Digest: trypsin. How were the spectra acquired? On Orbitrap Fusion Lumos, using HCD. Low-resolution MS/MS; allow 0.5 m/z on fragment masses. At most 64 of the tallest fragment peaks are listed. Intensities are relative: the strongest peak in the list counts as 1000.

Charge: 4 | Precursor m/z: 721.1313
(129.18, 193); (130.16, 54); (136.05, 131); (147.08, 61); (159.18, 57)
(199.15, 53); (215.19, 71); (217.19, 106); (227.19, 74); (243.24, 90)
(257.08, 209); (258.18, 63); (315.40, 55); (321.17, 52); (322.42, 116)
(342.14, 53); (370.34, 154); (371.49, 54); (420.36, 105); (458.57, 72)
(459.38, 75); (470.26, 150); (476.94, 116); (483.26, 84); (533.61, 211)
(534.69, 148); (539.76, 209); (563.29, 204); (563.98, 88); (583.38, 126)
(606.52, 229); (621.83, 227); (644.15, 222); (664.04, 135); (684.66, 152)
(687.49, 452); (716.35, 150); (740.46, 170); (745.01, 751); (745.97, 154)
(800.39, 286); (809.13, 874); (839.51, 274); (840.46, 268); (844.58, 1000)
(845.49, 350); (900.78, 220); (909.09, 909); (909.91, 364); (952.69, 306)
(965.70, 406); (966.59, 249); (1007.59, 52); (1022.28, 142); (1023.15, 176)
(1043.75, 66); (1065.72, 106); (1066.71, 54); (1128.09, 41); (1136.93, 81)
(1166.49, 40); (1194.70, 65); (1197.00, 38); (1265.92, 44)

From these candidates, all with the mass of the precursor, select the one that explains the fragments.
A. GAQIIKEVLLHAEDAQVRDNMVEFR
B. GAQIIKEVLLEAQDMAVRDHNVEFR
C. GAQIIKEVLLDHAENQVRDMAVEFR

B - GAQIIKEVLLEAQDMAVRDHNVEFR. Match counts for b and y ions: 23 for A, 30 for B and 23 for C.

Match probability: 0.99
Annotation:
b2 129.18
b3 257.08
y2 322.42
b4 370.34
b4 13C 371.49
b8(2+) 420.36
b9(2+) 476.94
b5 483.26
b10(2+) 533.61
y13(3+) 539.76
a6 583.38
y15(3+) 606.52
y10(2+) 621.83
y16(3+) 644.15
y11(2+) 687.49
b7 740.46
y12(2+) 745.01
y13(2+) 809.13
b8 839.51
y14(2+) 844.58
y15(2+) 909.09
b9 952.69
y16(2+) 965.70
y17(2+) 1022.28
b10 1065.72
b10 13C 1066.71
b11 1194.70
b12 1265.92